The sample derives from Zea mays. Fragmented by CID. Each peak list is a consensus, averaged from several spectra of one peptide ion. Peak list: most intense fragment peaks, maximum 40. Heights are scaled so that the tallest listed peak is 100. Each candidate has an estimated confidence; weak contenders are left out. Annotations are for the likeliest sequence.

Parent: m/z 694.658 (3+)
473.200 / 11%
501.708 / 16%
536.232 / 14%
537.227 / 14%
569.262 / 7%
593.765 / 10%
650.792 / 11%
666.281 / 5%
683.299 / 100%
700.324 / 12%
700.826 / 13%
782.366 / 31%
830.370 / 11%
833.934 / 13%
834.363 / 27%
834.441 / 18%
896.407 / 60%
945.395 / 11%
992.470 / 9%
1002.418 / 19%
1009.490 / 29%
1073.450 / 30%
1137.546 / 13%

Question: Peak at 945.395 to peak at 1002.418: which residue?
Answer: Peak-to-peak difference 57.023; matches glycine (G), residue mass 57.021.

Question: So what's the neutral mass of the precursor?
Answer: In daltons, 2080.952, from (m/z − 1.00728) × 3.

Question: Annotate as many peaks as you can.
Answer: 536.232 (y4); 782.366 (y6 +VF); 896.407 (y7 +N); 1009.490 (y8 +L); 1137.546 (y10 +GA); 569.262 (b6); 683.299 (b7 +N); 830.370 (b8 +F); 945.395 (b9 +D); 473.200 (b9++); 1002.418 (b10 +G); 501.708 (b10++); 1073.450 (b11 +A); 537.227 (b11++); 593.765 (b12++ +L); 650.792 (b13++ +N); 700.324 (b14++ +V); 992.470 (y8-NH3); 666.281 (b7-NH3); 700.826 (b14++ 13C)

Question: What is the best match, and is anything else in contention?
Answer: VHSTSGNFDGALNVFEEMK (99%)

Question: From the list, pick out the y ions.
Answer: y4, y6, y7, y8 and y10.

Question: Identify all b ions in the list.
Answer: b6, b7, b8, b9, b10, b11, b12, b13 and b14.

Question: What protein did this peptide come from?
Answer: Pentatricopeptide repeat-containing protein ATP4, chloroplastic (ATP4, B4F8Z1), residues 278 to 296.

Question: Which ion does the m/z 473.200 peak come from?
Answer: Peak m/z 473.200 -> b9++: the first 9 residues (VHSTSGNFD), charge 2+.